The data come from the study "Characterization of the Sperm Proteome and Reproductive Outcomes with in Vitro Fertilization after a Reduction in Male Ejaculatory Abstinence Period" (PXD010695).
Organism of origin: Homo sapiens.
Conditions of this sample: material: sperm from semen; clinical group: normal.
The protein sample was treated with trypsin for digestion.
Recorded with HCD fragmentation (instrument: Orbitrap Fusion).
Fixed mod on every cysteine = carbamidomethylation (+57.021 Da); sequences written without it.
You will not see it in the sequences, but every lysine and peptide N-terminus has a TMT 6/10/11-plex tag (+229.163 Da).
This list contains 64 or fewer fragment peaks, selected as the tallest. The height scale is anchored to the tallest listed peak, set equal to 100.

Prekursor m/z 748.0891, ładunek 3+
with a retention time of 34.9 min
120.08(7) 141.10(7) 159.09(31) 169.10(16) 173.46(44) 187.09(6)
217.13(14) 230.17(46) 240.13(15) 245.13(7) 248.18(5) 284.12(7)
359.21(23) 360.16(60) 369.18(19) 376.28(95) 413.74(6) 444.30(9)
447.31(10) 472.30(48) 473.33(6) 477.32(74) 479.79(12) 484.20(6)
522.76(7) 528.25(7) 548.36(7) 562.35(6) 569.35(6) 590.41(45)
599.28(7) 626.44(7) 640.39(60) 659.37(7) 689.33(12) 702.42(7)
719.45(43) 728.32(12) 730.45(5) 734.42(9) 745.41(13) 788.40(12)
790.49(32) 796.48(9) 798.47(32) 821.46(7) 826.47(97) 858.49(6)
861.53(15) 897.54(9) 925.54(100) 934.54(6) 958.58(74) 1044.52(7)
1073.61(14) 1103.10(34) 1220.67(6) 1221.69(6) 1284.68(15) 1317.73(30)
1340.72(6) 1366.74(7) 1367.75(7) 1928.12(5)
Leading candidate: EIPAWVPFDPAAQ(+0.98)ITK - 0.99
Formula: C101[13C]8H166N20[15N]2O28
Explained intensity: 80%
Cleavages seen: 15 of 15
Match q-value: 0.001
Taxon: Homo sapiens
Precursor neutral mass: 2241.245 Da
Stretches of unproven order: none
Fragment annotation: 376.28: y1 +K | 477.32: y2 +T | 590.41: y3 +I | 719.45: y4 +Q(+0.98) | 790.49: y5 +A | 861.53: y6 +A | 958.58: y7 +P | 479.79: y7^2 | 1073.61: y8 +D | 1220.67: y9 +F | 1317.73: y10 +P | 659.37: y10^2 | 359.21: b1 +E | 472.30: b2 +I | 569.35: b3 +P | 640.39: b4 +A | 826.47: b5 +W | 925.54: b6 +V | 1284.68: b9 +PFD | 702.42: y4-NH3 | 444.30: a2 | 798.47: a5 | 897.54: a6 | 141.10: int(PA-CO) | 169.10: int(PA) | 217.13: int(PF-CO) | 240.13: int(PAA) | 245.13: int(PF) | 284.12: int(DPA) | 360.16: int(PFD) | 369.18: int(PAAQ(+0.98)) | 528.25: int(PFDPA) | 599.28: int(PFDPAA) | 120.08: immonium F | 159.09: immonium W | 230.17: cleaved tag